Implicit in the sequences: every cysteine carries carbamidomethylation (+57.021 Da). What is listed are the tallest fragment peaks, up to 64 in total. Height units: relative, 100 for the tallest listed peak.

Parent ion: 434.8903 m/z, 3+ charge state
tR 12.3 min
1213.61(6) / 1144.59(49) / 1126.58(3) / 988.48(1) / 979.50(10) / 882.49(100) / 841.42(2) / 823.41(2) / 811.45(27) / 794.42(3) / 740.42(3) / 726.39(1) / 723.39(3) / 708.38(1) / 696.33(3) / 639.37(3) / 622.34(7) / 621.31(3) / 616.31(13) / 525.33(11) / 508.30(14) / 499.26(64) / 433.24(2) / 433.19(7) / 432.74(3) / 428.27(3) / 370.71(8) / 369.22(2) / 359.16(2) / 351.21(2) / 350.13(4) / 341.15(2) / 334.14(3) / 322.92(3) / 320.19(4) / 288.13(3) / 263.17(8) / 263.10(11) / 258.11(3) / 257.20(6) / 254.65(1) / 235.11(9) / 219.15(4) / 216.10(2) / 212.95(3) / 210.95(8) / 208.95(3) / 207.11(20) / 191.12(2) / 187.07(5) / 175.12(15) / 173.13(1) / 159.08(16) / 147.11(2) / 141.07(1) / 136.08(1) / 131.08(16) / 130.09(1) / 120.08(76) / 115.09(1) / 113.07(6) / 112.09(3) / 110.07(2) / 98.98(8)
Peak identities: [(175.12, "y1"), (428.27, "y3"), (525.33, "y4"), (263.17, "y4++"), (639.37, "y5"), (320.19, "y5++"), (740.42, "y6"), (370.71, "y6++"), (811.45, "y7"), (882.49, "y8"), (499.26, "y9++"), (1144.59, "y10"), (616.31, "y11++"), (159.08, "b2"), (508.30, "y4-NH3"), (254.65, "y4-NH3++"), (622.34, "y5-NH3"), (723.39, "y6-NH3"), (794.42, "y7-NH3"), (432.74, "y8-H2O++"), (433.24, "y8-NH3++"), (979.50, "y9-H2O"), (1126.58, "y10-H2O"), (1213.61, "y11-H2O"), (141.07, "b2-H2O"), (288.13, "b3-H2O"), (131.08, "a2"), (187.07, "DA internal"), (207.11, "SF-CO internal"), (216.10, "TN internal"), (235.11, "SF internal"), (258.11, "DAA internal"), (263.10, "FD internal"), (334.14, "FDA internal"), (350.13, "SFD internal"), (351.21, "PPR internal"), (112.09, "immonium R-NH3"), (120.08, "immonium F")]
Leading candidate: ASFDAATNPPRR
Estimated confidence: secure, 99%
PTMs: none | Elemental formula: C55H87N19O18 | Calculated mass: 1301.6476 Da | Mass error: +1.1 ppm | Intensity explained: 87% | Backbone bonds with an ion: 10 of 11 | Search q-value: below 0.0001 | Observed mass: 1301.649 Da | Residues the ladder does not order: P10-R11

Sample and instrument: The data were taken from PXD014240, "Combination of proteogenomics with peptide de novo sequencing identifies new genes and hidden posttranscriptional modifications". This one is from Sordaria macrospora. Recorded for this sample: strain: R19027 (wild type); genotype: wild type; genome: PRJNA391581; material: mycelium; time: 7 days; medium: BMM liquid medium; method: trypsin digestion, pH 8. The digesting enzyme was trypsin.